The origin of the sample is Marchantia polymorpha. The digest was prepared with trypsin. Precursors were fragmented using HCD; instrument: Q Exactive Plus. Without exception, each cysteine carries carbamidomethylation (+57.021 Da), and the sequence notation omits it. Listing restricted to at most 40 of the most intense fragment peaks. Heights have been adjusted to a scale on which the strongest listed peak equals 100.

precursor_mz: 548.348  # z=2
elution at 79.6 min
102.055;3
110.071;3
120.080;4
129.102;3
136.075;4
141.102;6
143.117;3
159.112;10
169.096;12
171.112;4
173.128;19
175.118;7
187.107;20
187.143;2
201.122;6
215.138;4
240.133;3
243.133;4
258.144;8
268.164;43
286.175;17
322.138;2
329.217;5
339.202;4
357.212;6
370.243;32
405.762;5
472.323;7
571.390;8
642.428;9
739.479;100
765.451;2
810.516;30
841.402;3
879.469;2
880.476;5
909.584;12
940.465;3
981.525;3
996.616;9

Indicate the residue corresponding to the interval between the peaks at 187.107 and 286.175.
The step is 99.068; valine (V) has residue mass 99.068 and matches it.

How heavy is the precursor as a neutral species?
A neutral mass of 1094.681 Da follows from (m/z − 1.00728) × 2.

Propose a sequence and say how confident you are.
VSVAPAVALLR
P(correct): 99%
Could also be: nothing close

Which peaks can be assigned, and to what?
739.479 = y7; 268.164 = b3-H2O; 370.243 = y7++; 810.516 = y8; 187.107 = b2; 286.175 = b3; 909.584 = y9; 169.096 = b2-H2O; 159.112 = a2; 996.616 = y10; 642.428 = y6; 258.144 = internal SVA; 571.390 = y5; 175.118 = y1; 472.323 = y4; 357.212 = b4; 329.217 = a4; 405.762 = y8++; 339.202 = b4-H2O; 171.112 = internal VA; 143.117 = internal VA-CO; 240.133 = internal APA

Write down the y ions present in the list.
y1, y4, y5, y6, y7, y8, y9 and y10.